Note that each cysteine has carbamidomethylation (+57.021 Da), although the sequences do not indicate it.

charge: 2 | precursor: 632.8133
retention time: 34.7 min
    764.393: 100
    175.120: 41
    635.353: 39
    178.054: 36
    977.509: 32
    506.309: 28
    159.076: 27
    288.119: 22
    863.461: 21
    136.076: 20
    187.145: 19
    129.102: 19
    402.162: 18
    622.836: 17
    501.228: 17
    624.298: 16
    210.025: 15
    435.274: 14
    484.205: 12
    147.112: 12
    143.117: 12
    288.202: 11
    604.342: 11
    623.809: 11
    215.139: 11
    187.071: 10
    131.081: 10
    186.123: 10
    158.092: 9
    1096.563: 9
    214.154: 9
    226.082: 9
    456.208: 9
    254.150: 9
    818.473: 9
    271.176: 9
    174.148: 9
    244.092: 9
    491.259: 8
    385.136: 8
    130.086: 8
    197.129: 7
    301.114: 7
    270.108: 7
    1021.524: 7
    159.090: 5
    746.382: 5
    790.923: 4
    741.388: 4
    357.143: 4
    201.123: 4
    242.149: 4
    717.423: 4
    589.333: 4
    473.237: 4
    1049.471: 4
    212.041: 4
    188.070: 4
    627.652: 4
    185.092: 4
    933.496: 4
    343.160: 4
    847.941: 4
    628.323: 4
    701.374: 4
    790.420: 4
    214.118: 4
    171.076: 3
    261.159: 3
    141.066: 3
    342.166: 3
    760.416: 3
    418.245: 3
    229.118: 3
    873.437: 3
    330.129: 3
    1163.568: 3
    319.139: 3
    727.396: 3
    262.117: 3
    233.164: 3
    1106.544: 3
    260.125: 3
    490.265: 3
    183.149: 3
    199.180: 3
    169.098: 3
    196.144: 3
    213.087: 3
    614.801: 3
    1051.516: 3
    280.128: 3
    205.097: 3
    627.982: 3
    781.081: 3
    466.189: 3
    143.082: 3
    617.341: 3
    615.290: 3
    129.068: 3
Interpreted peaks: y1 +R 175.12 | y2 +L 288.20 | y3 +F 435.27 | y4 +A 506.31 | y5 +E 635.35 | y6 +E 764.39 | y7 +V 863.46 | y8 +N 977.51 | y9 +E 1106.54 | y10 +G 1163.57 | b2 +TG 159.08 | b3 +E 288.12 | b4 +N 402.16 | b5 +V 501.23 | y1-NH3 158.09 | y2-NH3 271.18 | y3-NH3 418.25 | y5-H2O 617.34 | y6-H2O 746.38 | b2-H2O 141.07 | b3-H2O 270.11 | b4-NH3 385.14 | b5-NH3 484.21 | a2 131.08 | a3 260.13 | a5 473.24 | p-H2O²⁺ 623.81 | p-NH3²⁺ 624.30 | internal NV-CO 186.12 | internal GE 187.07 | internal VE-CO 201.12 | internal NV 214.12 | internal EN-H2O 226.08 | internal VE 229.12 | internal FL-CO 233.16 | internal EN 244.09 | internal FL 261.16 | internal GEN 301.11 | internal EEA 330.13 | internal ENV 343.16
Proposed peptides:
* TGENVEEAFLR (0.99)
Modified residues: none; Formula: C54H85N15O20; Monoisotopic mass: 1263.6095 Da; Mass error: +2.0 ppm; Share of listed intensity explained: 58%; Bond coverage: 10 of 10; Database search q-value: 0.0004; Taxon: Dictyostelium discoideum; Precursor neutral mass: 1263.612 Da

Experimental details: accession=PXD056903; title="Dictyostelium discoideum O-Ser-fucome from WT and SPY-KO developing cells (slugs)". The biological source of the sample is Dictyostelium discoideum. Sample details: strain: AX3; genotype: wild type; treatment: immunoprecipitation with anti-O-Ser-fucose antibody; extract: anti-FOS immunoprecipitate. Proteolysis: trypsin. The mass spectrometer used was Q Exactive Plus, with HCD as the fragmentation method.